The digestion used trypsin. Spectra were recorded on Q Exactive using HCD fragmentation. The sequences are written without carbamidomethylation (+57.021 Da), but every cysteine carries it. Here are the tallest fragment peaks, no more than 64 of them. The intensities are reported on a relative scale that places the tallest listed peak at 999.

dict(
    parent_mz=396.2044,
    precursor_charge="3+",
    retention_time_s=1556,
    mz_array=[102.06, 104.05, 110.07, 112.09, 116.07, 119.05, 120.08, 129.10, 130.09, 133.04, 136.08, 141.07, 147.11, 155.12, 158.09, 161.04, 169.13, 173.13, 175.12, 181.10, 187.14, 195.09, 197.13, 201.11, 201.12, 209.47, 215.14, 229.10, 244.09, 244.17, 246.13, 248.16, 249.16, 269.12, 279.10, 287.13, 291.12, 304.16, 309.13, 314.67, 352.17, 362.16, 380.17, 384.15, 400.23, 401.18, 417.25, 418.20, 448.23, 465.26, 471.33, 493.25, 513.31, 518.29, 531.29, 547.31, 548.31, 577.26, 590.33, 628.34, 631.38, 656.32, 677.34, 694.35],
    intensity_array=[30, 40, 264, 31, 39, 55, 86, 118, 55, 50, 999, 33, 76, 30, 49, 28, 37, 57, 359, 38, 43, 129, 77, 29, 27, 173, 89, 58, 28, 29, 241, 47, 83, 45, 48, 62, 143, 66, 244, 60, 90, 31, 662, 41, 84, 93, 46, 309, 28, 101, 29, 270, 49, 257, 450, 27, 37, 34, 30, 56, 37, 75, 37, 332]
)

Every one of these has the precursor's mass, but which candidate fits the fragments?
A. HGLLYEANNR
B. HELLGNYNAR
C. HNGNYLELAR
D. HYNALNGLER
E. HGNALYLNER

E, which is HGNALYLNER. Compare the matched b and y ions: 2 for A, 1 for B, 2 for C, 3 for D and 10 for E.

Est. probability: 99%
Explained peaks: Imm-E = 102.06, Imm-H = 110.07, Imm-R-NH3 = 112.09, Imm-Y = 136.08, y1-NH3+ = 158.09, y1+ = 175.12, b2+ = 195.09, int(NE) = 244.09, y2-NH3+ = 287.13, b3-H2O+ = 291.12, y2+ = 304.16, b3+ = 309.13, a4+ = 352.17, b4-H2O+ = 362.16, b4+ = 380.17, y3-NH3+ = 401.18, y3+ = 418.20, a5+ = 465.26, b5+ = 493.25, y4+ = 531.29, b6+ = 656.32, y5+ = 694.35